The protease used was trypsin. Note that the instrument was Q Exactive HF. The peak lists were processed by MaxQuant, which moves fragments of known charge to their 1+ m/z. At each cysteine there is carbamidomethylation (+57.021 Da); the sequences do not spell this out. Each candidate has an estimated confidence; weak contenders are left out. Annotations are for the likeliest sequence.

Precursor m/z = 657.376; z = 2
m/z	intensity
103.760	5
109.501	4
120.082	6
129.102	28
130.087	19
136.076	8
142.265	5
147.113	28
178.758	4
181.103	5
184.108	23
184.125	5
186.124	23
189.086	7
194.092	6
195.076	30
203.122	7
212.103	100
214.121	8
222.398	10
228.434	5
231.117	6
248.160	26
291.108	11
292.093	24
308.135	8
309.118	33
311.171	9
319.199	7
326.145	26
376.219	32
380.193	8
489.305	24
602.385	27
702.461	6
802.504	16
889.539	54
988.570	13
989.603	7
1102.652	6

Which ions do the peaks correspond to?
129.102,y1-H2O
130.087,y1-NH3
147.113,y1
184.108,a2
186.124,int NV-CO
189.086,int ST
194.092,b2-H2O
195.076,b2-NH3
212.103,b2
214.121,int NV
248.160,y2
308.135,b3-H2O
309.118,b3-NH3
311.171,int PNV
319.199,y3
326.145,b3
376.219,y4
489.305,y5
602.385,y6
802.504,y8
889.539,y9
1102.652,y11

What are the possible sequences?
NPNVSTVILGATK, 99%

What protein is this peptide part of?
NADP-dependent oxidoreductase domain-containing protein (SMACR_00541, A0A8S8ZX50), residues 348 to 360.

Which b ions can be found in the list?
b2 and b3.

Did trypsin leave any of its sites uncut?
The peptide contains none.